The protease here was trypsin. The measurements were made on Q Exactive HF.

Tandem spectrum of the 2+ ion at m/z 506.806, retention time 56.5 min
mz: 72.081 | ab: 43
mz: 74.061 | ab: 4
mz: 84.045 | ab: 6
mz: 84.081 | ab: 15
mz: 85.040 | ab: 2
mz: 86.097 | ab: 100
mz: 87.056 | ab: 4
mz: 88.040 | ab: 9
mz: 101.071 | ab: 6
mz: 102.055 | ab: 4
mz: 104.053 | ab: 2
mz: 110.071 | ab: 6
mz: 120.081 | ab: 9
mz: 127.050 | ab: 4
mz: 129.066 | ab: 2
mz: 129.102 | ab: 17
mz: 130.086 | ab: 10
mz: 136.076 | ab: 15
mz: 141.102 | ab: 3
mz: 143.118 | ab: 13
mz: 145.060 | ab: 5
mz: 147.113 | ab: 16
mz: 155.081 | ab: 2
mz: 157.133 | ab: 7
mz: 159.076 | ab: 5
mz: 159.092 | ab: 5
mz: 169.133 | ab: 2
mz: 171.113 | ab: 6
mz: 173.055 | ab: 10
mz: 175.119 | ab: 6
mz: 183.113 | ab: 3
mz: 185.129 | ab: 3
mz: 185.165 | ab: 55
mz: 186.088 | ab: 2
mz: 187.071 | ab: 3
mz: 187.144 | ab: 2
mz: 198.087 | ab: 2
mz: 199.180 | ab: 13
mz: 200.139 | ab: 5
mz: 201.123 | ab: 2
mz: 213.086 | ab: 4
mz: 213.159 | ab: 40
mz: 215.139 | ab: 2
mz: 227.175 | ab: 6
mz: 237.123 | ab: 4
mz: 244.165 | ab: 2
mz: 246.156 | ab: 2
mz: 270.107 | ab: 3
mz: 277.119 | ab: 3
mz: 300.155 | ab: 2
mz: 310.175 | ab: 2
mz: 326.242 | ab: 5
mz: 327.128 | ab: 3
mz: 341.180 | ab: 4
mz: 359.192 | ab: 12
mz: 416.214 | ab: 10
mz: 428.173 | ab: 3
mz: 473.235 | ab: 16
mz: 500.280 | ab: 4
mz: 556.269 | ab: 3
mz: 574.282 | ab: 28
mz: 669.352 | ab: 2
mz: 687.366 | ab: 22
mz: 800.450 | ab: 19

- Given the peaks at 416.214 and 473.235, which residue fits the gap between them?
  The gap equals 57.021 and corresponds to glycine (G), which has a residue mass of 57.021.

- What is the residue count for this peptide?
  Peptide length = 10 residues.

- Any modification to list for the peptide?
  No, nothing to report.

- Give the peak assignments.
  - 147.113: y1 +K
- 359.192: y3 +PD
- 416.214: y4 +G
- 473.235: y5 +G
- 237.123: y5++
- 574.282: y6 +T
- 687.366: y7 +L
- 800.450: y8 +I
- 213.159: b2 +VL
- 326.242: b3 +I
- 129.102: y1-H2O
- 130.086: y1-NH3
- 341.180: y3-H2O
- 556.269: y6-H2O
- 669.352: y7-H2O
- 185.165: a2
- 155.081: GP internal
- 159.076: TG internal
- 187.144: LT-CO internal
- 199.180: LI-CO internal
- 213.086: PD internal
- 215.139: LT internal
- 227.175: LI internal
- 270.107: GPD internal
- 327.128: GGPD internal
- 72.081: imm. V
- 74.061: imm. T
- 84.081: imm. K-NH3
- 86.097: imm. L/I
- 88.040: imm. D

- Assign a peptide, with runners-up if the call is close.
  VLILTGGPDK, 0.99

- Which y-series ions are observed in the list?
  y1, y3, y4, y5, y6, y7 and y8.

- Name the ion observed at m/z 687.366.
  That's y7 at m/z 687.366, in other words the last 7 residues (LTGGPDK), charge 1+.